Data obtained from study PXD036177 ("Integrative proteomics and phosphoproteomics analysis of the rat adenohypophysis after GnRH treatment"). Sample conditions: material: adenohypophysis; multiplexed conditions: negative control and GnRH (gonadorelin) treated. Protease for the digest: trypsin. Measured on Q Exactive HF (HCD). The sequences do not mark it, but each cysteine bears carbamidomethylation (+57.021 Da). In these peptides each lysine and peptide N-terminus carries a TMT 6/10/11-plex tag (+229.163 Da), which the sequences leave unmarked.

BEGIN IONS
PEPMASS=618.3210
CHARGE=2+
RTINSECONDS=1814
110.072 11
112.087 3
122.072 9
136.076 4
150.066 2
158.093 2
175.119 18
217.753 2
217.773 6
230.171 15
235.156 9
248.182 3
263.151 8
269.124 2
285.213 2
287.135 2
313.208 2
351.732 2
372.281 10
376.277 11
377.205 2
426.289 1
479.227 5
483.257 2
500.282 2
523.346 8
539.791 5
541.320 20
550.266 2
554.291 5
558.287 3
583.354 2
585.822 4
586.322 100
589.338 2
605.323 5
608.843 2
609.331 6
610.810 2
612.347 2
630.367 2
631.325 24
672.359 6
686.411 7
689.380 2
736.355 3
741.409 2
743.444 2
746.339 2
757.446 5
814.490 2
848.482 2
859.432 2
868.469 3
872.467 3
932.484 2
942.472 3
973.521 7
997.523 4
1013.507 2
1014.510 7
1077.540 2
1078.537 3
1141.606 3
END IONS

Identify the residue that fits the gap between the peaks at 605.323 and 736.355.
The gap amounts to 131.032; the matching residue is methionine (M) at residue mass 131.040.

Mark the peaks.
175.12 → y1
500.28 → y4
631.33 → y5
746.34 → y6
859.43 → y7
377.21 → b1
605.32 → b3
736.36 → b4
932.48 → b6
158.09 → y1-NH3
287.14 → y2-NH3
483.26 → y4-NH3
426.29 → b2-CH4SO
541.32 → b3-CH4SO
672.36 → b4-CH4SO
997.52 → b7-CH4SO
586.32 → p-CH4SO++
112.09 → imm(R-NH3)
230.17 → intact tag

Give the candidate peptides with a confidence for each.
  M(ox)IDMPVER - 99%

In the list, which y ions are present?
y1, y4, y5, y6 and y7.

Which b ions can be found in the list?
b1, b3, b4 and b6.